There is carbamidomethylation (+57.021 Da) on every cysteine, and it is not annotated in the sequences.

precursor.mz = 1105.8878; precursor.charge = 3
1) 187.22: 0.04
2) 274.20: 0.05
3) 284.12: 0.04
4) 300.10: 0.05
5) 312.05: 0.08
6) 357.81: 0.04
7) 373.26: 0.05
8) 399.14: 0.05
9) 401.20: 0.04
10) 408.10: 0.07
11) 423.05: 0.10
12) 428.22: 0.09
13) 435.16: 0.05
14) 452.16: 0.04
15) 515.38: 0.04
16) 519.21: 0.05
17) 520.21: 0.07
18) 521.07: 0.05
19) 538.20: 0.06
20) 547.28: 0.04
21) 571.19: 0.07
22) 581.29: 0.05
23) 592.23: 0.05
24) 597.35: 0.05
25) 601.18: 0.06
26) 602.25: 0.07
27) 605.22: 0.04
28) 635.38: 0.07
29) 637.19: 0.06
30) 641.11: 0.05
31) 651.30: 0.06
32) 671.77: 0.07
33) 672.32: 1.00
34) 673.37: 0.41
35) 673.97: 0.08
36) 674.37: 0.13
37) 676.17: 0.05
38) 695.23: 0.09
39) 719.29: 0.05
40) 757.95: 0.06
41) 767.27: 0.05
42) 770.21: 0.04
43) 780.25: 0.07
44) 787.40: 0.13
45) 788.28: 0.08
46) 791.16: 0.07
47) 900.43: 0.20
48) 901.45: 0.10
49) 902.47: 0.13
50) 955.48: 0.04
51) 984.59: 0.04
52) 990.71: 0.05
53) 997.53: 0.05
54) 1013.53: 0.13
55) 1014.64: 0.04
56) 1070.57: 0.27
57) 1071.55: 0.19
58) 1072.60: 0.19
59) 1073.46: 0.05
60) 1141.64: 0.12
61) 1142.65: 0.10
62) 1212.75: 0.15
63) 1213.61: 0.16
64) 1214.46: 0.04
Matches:
1. STDFSVGYNVITGEYEDLIAAGILDPAMVVR (90%)
Modifications: none | Chemical formula: C148H231N35O49S | Calculated mass: 3314.6381 Da | Precursor error: +1.1 ppm | Bond coverage: 11 of 30 | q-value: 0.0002 | Protein: Chaperonin GroEL 1 (groEL1, Q119S1) | Protein positions: 471-501 | Protein's organism: Trichodesmium erythraeum
Interpreted peaks:
672.32: y6
673.37: y6 M+1
1070.57: y10
900.43: y8
1071.55: y10 M+1
1212.75: y12
1013.53: y9
787.40: y7
1141.64: y11
901.45: y8 M+1
1142.65: y11 M+1
788.28: y7 M+1
520.21: b5-18
637.19: b6
538.20: b5
274.20: y2
373.26: y3
187.22: y3^2+
1014.64: y9 M+1

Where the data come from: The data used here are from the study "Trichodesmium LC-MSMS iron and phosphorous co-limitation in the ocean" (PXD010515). The sample under study is from Trichodesmium erythraeum IMS101. Sample conditions: strain: IMS101. The enzyme used for digestion was trypsin. The spectra were recorded on Orbitrap Fusion. Fragment tolerance: 0.5 m/z.